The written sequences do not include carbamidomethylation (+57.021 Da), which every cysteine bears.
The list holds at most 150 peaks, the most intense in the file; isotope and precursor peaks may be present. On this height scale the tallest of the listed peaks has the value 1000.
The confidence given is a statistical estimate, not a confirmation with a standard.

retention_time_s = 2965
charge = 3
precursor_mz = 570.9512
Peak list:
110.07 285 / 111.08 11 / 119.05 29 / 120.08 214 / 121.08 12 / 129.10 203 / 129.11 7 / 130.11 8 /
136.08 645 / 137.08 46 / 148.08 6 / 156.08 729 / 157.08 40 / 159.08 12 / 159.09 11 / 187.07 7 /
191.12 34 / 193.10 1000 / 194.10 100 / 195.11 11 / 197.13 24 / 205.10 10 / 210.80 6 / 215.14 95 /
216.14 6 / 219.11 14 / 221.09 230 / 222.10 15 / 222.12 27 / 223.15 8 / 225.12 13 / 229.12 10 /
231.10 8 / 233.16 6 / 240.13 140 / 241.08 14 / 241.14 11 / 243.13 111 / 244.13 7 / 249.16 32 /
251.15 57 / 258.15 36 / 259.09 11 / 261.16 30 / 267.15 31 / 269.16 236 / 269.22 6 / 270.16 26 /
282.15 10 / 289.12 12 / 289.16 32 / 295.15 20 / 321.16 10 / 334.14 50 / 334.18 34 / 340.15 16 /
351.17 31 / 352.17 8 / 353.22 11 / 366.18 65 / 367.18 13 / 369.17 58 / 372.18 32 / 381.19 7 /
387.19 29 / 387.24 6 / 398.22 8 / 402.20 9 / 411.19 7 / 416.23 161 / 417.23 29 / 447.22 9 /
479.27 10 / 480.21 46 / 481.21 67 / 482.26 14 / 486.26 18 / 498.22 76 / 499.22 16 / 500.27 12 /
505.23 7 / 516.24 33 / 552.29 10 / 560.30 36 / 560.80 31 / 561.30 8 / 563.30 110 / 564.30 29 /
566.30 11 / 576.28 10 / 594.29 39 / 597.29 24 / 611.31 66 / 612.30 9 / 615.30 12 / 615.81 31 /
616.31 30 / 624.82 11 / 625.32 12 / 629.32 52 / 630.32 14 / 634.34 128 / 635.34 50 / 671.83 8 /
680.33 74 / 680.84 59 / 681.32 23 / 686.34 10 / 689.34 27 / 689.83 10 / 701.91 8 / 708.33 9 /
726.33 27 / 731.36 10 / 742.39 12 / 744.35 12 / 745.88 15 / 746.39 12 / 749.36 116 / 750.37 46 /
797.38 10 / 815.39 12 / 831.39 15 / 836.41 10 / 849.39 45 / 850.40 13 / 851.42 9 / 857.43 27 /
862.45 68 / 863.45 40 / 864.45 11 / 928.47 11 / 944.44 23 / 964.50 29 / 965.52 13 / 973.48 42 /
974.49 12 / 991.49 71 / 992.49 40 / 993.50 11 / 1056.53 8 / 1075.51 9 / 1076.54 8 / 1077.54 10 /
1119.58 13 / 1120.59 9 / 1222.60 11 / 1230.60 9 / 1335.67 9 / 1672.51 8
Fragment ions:
m/z 156.08: y1 +H
m/z 269.16: y2 +L
m/z 416.23: y3 +F
m/z 563.30: y4 +F
m/z 282.15: y4^2
m/z 634.34: y5 +A
m/z 749.36: y6 +D
m/z 862.45: y7 +L
m/z 991.49: y8 +E
m/z 1119.58: y9 +K
m/z 560.30: y9^2
m/z 624.82: y10^2 +E
m/z 689.34: y11^2 +E
m/z 745.88: y12^2 +I
m/z 221.09: b2 +GY
m/z 334.18: b3 +I
m/z 849.39: b7
m/z 251.15: y2-18
m/z 398.22: y3-18
m/z 731.36: y6-18
m/z 366.18: y6-18^2
m/z 973.48: y8-18
m/z 1230.60: y10-18
m/z 615.81: y10-18^2
m/z 616.31: y10-17^2
m/z 680.33: y11-18^2
m/z 831.39: b7-18
m/z 193.10: a2
m/z 159.08: internal DA-28
m/z 187.07: internal DA
m/z 191.12: internal AF-28
m/z 215.14: internal IE-28
m/z 219.11: internal AF
m/z 225.12: internal IE-18
m/z 229.12: internal LD
m/z 231.10: internal EE-28
m/z 233.16: internal FL-28
m/z 240.13: internal EK-18
m/z 241.08: internal EE-18
m/z 243.13: internal IE
m/z 258.15: internal EK
m/z 259.09: internal EE
m/z 261.16: internal FL
m/z 267.15: internal FF-28
m/z 295.15: internal FF
m/z 334.14: internal DAF
m/z 369.17: internal EEK-18
m/z 372.18: internal IEE
m/z 387.19: internal EEK
m/z 447.22: internal LDAF
m/z 479.27: internal AFFL
m/z 481.21: internal DAFF
m/z 486.26: internal KELD
m/z 500.27: internal IEEK
m/z 110.07: imm H
m/z 120.08: imm F
m/z 136.08: imm Y
m/z 111.08: imm H M+1
m/z 121.08: imm F M+1
m/z 137.08: imm Y M+1
m/z 157.08: y1 M+1
m/z 194.10: a2 M+1
m/z 216.14: internal IE-28 M+1
m/z 222.10: b2 M+1
m/z 241.14: internal EK-18 M+1
m/z 270.16: y2 M+1
m/z 417.23: y3 M+1
m/z 560.80: y9^2 M+1
m/z 561.30: y9^2 M+2
m/z 564.30: y4 M+1
m/z 625.32: y10^2 M+1
m/z 635.34: y5 M+1
m/z 680.84: y11-18^2 M+1
m/z 750.37: y6 M+1
m/z 850.40: b7 M+1
m/z 863.45: y7 M+1
m/z 864.45: y7 M+2
m/z 974.49: y8-18 M+1
m/z 992.49: y8 M+1
m/z 993.50: y8 M+2
m/z 1120.59: y9 M+1
Rank 1: GYIEEKELDAFFLH
Assignment confidence: secure, 99%
Also possible: none in contention
Molecular formula: C81H115N17O24
Calculated monoisotopic mass: 1709.8301 Da
Mass error: +1.0 ppm
Explained intensity: 82%
Measured neutral mass: 1709.832 Da
Stretches of unproven order: G1-Y2

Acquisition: This sample is of Homo sapiens origin. The spectra were recorded with HCD fragmentation.